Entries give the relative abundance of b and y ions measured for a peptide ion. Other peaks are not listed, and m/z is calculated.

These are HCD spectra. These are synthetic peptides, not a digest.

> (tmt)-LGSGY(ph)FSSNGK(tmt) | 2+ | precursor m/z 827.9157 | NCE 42
343.254[9999] = b1;
376.276[5400] = y1;
400.276[6401] = b2;
433.297[7797] = y2;
487.308[3798] = b3;
544.329[4299] = b4;
547.340[3899] = y3;
634.372[3798] = y4;
721.404[3999] = y5;
787.359[2099] = b5;
868.473[2199] = y6;
934.427[900] = b6;
1021.459[300] = b7;
1168.524[400] = y8;
1222.534[300] = b9;
1255.556[200] = y9;
1279.556[400] = b10;
1312.577[800] = y10

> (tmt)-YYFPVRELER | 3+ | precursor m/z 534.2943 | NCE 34
175.119[9999] = y1;
304.162[400] = y2;
393.234[2400] = b1;
417.246[1500] = y3;
449.759[900] = y7^2;
523.293[1100] = y8^2;
546.288[2700] = y4;
556.297[8798] = b2;
592.819[2099] = b7^2;
604.825[2199] = y9^2;
649.361[1600] = b8^2;
703.365[6899] = b3;
713.882[9999] = b9^2;
899.486[300] = b5

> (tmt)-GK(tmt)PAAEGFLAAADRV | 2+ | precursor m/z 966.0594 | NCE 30
274.187[9999] = y2;
287.192[600] = b1;
460.251[700] = y4;
602.326[700] = y6;
608.858[900] = b8^2;
644.450[9701] = b2;
665.400[1899] = b9^2;
700.919[2600] = b10^2;
736.437[2600] = b11^2;
771.956[900] = b12^2;
812.539[900] = b4;
822.967[1700] = y14^2;
829.469[2900] = b13^2;
883.577[800] = b5;
907.520[3798] = b14^2;
919.500[4099] = y9;
1012.619[2900] = b6;
1119.579[1000] = y11;
1216.709[800] = b8;
1287.669[8700] = y13;
1400.830[1000] = b10;
1657.931[2900] = b13

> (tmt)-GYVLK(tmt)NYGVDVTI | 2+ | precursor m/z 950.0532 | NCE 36
233.150[400] = y2;
287.192[400] = b1;
450.255[700] = b2;
549.323[800] = b3;
567.358[1000] = b6^2;
648.889[800] = b7^2;
662.407[500] = b4;
677.400[1899] = b8^2;
726.934[1300] = b9^2;
784.448[9999] = b10^2;
833.982[1500] = b11^2;
884.506[1000] = b12^2;
1019.665[200] = b5;
1133.708[200] = b6;
1237.699[100] = y9;
1296.772[100] = b7

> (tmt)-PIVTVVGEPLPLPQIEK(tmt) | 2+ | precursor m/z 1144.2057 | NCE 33
327.223[200] = b1;
376.276[4399] = y1;
440.307[5698] = b2;
505.318[2700] = y2;
539.375[7001] = b3;
618.402[1700] = y3;
632.397[200] = y9^2;
640.423[5698] = b4;
739.492[7201] = b5;
746.461[200] = y4;
838.560[7201] = b6;
843.514[9999] = y5;
895.581[2300] = b7;
956.598[300] = y6;
1024.624[7499] = b8;
1053.651[5297] = y7;
1121.677[400] = b9;
1166.735[300] = y8;
1234.761[1700] = b10;
1263.787[4399] = y9;
1392.830[300] = y10;
1444.898[700] = b12;
1449.851[1700] = y11;
1548.920[800] = y12;
1647.988[200] = y13;
1749.036[200] = y14

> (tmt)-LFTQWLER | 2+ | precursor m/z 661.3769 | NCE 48
175.119[9999] = y1;
304.162[1200] = y2;
343.254[6098] = b1;
417.246[1000] = y3;
490.323[3899] = b2;
591.370[3401] = b3;
603.325[900] = y4;
719.429[3798] = b4;
731.383[500] = y5;
832.431[400] = y6;
905.508[400] = b5;
979.500[600] = y7;
1147.635[200] = b7

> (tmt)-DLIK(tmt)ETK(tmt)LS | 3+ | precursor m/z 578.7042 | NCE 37
219.134[200] = y2;
345.197[7900] = b1;
458.281[4599] = b2;
464.815[1899] = b4^2;
529.337[4399] = b5^2;
571.365[5097] = b3;
576.392[2500] = y3;
579.860[2199] = b6^2;
582.374[4699] = y6^2;
638.916[3601] = y7^2;
677.440[4399] = y4;
695.458[9999] = y8^2;
758.489[1000] = b7^2;
806.482[3300] = y5;
928.623[500] = b4;
1057.666[500] = b5;
1158.714[300] = b6;
1163.740[700] = y6

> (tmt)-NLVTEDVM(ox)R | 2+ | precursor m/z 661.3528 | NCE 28
175.119[5454] = y1;
322.154[303] = y2;
344.213[5151] = b1;
421.223[9999] = y3;
457.297[4243] = b2;
536.250[1313] = y4;
556.366[4545] = b3;
657.413[1111] = b4;
665.292[202] = y5;
766.340[707] = y6;
786.456[1616] = b5;
865.408[606] = y7;
901.483[7880] = b6;
978.492[303] = y8;
1000.551[1515] = b7;
1147.587[505] = b8

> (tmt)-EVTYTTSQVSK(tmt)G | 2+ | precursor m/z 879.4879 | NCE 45
359.213[9999] = b1;
433.297[1200] = y2;
458.281[3999] = b2;
520.329[2500] = y3;
559.329[3501] = b3;
619.398[1100] = y4;
722.392[1600] = b4;
747.456[400] = y5;
823.440[1000] = b5;
834.488[600] = y6;
924.488[500] = b6;
935.536[400] = y7;
1011.520[200] = b7

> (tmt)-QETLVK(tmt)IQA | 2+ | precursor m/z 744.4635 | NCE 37
218.114[300] = y2;
358.229[3999] = b1;
487.271[3501] = b2;
579.368[9999] = b6^2;
588.319[3000] = b3;
635.910[5698] = b7^2;
688.456[3999] = y4;
699.940[5898] = b8^2;
701.403[4399] = b4;
787.524[1899] = y5;
800.472[4399] = b5;
900.608[900] = y6;
1001.656[2400] = y7;
1130.698[1700] = y8;
1157.729[200] = b6

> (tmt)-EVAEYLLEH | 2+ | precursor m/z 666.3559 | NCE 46
156.077[6298] = y1;
285.119[300] = y2;
359.213[3501] = b1;
458.281[3100] = b2;
529.318[3999] = b3;
658.361[9999] = b4;
821.424[2900] = b5;
934.508[400] = b6

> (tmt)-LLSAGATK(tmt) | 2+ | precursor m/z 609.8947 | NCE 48
343.254[9999] = b1;
376.276[3798] = y1;
456.338[3899] = b2;
477.323[2300] = y2;
543.370[2900] = b3;
548.361[700] = y3;
605.382[1800] = y4;
614.407[1000] = b4;
671.429[1700] = b5;
676.419[1200] = y5;
742.466[700] = b6;
763.451[1200] = y6;
876.535[800] = y7

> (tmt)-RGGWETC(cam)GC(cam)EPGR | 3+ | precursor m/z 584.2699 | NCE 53
175.119[7900] = y1;
193.639[900] = b1^2;
222.150[400] = b2^2;
232.140[1100] = y2;
250.661[900] = b3^2;
329.193[9999] = y3;
343.700[700] = b4^2;
386.271[800] = b1;
408.222[1999] = b5^2;
443.293[300] = b2;
458.236[700] = y4;
458.746[500] = b6^2;
500.314[800] = b3;
538.761[400] = b7^2;
567.272[200] = b8^2;
618.266[500] = y5;
675.288[1200] = y6;
686.394[400] = b4;
815.436[600] = b5;
835.319[400] = y7;
936.366[200] = y8